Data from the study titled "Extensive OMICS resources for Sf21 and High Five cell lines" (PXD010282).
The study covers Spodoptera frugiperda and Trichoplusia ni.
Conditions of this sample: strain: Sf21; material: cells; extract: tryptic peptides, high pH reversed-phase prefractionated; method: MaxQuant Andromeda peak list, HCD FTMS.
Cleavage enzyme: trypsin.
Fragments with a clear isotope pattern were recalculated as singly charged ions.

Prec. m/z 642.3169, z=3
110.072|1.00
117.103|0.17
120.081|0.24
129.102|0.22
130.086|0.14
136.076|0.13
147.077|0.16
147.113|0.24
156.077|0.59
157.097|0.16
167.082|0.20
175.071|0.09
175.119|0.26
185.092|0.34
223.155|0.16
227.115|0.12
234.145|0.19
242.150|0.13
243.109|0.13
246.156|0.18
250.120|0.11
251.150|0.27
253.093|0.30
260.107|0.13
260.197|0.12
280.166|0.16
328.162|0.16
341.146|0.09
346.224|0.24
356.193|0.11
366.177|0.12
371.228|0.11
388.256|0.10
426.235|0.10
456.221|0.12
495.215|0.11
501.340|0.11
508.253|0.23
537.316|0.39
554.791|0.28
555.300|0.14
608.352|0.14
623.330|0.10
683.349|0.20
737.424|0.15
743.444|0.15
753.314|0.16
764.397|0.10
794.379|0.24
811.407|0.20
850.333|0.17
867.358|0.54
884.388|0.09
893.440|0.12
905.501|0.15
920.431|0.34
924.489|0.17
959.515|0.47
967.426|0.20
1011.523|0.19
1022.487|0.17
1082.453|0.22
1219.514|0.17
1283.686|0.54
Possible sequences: {"IDHESGNNVSENQLQLK": 0.99}
Elemental formula: C79H129N25O31
Calculated monoisotopic mass: 1923.9286 Da
Precursor error: +0.1 ppm
Matched intensity: 30%
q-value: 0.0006
Protein match: m7GpppX diphosphatase (LOC118276786, A0A9R0DFH5)
Position in protein: 20-36
Matched peaks:
110.072|1.00 imm. H
117.103|0.17 unassigned
120.081|0.24 unassigned
129.102|0.22 y_1-18
130.086|0.14 y_1-17
136.076|0.13 unassigned
147.077|0.16 unassigned
147.113|0.24 y_1
156.077|0.59 unassigned
157.097|0.16 unassigned
167.082|0.20 unassigned
175.071|0.09 unassigned
175.119|0.26 unassigned
185.092|0.34 unassigned
223.155|0.16 unassigned
227.115|0.12 unassigned
234.145|0.19 unassigned
242.150|0.13 unassigned
243.109|0.13 unassigned
246.156|0.18 unassigned
250.120|0.11 unassigned
251.150|0.27 unassigned
253.093|0.30 unassigned
260.107|0.13 unassigned
260.197|0.12 y_2
280.166|0.16 unassigned
328.162|0.16 internal NNV
341.146|0.09 unassigned
346.224|0.24 unassigned
356.193|0.11 internal NQL
366.177|0.12 b_3
371.228|0.11 y_3-17
388.256|0.10 y_3
426.235|0.10 unassigned
456.221|0.12 unassigned
495.215|0.11 b_4
501.340|0.11 y_4
508.253|0.23 unassigned
537.316|0.39 unassigned
554.791|0.28 unassigned
555.300|0.14 unassigned
608.352|0.14 unassigned
623.330|0.10 unassigned
683.349|0.20 unassigned
737.424|0.15 unassigned
743.444|0.15 y_6
753.314|0.16 b_7
764.397|0.10 unassigned
794.379|0.24 unassigned
811.407|0.20 unassigned
850.333|0.17 b_8-17
867.358|0.54 b_8
884.388|0.09 unassigned
893.440|0.12 unassigned
905.501|0.15 unassigned
920.431|0.34 unassigned
924.489|0.17 unassigned
959.515|0.47 y_8
967.426|0.20 unassigned
1011.523|0.19 unassigned
1022.487|0.17 unassigned
1082.453|0.22 unassigned
1219.514|0.17 unassigned
1283.686|0.54 unassigned